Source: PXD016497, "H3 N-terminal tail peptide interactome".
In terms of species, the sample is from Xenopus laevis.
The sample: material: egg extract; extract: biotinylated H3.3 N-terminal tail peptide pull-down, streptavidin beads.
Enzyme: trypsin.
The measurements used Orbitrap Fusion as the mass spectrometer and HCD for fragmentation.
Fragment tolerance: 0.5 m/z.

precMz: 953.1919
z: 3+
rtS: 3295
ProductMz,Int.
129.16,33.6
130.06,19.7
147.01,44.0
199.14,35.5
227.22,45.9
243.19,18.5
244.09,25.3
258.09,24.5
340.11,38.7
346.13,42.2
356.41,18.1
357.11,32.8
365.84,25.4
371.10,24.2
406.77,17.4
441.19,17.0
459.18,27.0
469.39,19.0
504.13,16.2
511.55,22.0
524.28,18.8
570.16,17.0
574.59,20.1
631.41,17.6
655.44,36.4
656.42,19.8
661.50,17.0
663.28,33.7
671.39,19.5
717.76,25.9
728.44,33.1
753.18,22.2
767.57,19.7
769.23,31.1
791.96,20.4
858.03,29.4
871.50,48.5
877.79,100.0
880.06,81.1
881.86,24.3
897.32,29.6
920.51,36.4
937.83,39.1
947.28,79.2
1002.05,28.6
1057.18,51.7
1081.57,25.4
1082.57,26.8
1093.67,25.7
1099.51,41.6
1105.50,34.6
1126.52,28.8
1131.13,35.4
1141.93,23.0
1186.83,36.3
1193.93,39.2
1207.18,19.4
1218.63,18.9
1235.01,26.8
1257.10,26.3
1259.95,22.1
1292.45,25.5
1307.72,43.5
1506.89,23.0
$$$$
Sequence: LILEQMQKDPQALSDHLKNPVIAQK
Assignment confidence: very high, 99%
Mods: none; Molecular formula: C126H213N35O38S; Theoretical neutral mass: 2856.5531 Da; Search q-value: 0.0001; Residues the ladder does not order: P10-Q11, A12-D15, H16-L17, P20-V21
Fragment ions: 129.16 = y1-H2O, 147.01 = y1, 199.14 = a2, 227.22 = b2, 258.09 = y2-NH3, 340.11 = b3, 346.13 = y3, 441.19 = y4-H2O or a4, 459.18 = y4, 469.39 = b4, 574.59 = y10++, 655.44 = y6, 656.42 = y6 isotope, 663.28 = b11++, 728.44 = b6, 767.57 = y14++ or b20+++, 769.23 = y7, 877.79 = y23+++, 880.06 = y16++, 897.32 = y8, 937.83 = y17++, 947.28 = parent-H2O+++, 1002.05 = y18++, 1081.57 = b9-H2O, 1082.57 = b9-NH3, 1099.51 = b9, 1131.13 = y20++, 1257.10 = b22++, 1259.95 = y22++, 1292.45 = b23++